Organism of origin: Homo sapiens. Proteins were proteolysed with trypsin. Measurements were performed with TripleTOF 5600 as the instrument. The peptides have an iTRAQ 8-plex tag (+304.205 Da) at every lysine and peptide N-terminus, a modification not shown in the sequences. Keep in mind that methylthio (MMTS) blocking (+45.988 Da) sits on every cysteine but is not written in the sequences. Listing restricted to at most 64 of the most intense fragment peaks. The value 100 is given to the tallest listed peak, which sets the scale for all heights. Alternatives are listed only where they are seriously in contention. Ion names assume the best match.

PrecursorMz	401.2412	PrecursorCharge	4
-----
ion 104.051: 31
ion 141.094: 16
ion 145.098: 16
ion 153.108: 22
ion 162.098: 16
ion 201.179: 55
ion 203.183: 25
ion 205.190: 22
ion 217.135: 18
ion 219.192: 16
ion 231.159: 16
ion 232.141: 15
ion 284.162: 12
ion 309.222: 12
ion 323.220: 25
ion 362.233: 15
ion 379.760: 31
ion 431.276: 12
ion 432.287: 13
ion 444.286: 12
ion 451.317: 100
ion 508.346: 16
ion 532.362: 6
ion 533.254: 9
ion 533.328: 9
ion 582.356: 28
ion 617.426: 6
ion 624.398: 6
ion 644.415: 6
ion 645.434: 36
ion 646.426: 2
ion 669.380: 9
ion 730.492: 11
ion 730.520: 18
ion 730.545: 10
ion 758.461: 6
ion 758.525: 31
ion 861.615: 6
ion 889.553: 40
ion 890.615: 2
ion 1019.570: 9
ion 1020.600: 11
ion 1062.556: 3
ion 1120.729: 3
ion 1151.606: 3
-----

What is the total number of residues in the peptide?
8 amino acid residues.

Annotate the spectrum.
Imm-M = 104.051 | b1^2 = 231.159 | b3^2 = 323.220 | b4^2 = 379.760 | y1 = 451.317 | y2 = 582.356 | b3 = 645.434 | a4 = 730.520 | b4 = 758.525 | b5 = 889.553 | b6 = 1020.600

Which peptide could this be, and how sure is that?
1. RLAIMMMK - 99%

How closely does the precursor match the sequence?
m/z calculated: 401.2433. Resulting error: -5.2 ppm.

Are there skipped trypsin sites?
Yes, 1; the enzyme did not cut after R1.

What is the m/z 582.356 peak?
The ion y2 accounts for m/z 582.356: the last 2 residues (MK), charge 1+.